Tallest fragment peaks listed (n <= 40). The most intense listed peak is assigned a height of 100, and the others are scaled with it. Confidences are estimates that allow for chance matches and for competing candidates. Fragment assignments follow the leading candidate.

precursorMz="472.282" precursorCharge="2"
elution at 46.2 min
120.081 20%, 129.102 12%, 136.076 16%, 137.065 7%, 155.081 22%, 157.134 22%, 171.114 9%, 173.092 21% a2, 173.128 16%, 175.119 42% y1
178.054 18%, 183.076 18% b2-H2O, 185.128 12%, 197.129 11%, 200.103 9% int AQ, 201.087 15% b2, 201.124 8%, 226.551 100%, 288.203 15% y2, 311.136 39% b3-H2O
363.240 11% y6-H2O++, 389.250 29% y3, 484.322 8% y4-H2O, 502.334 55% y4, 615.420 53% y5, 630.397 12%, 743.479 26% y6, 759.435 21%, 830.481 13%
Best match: EAQILTLR
Est. probability: 99%
Modified residues: none | Share of listed intensity explained: 52% | Backbone bonds with an ion: 6 of 7 | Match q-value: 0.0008 | Measured neutral mass: 942.549 Da | Order not fixed by the main ion series: E1-A2

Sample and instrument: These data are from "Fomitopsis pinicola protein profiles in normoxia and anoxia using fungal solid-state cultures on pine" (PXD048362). Species: Fomitopsis pinicola. The peptides result from digestion with trypsin. The spectra were recorded on Orbitrap Exploris 480.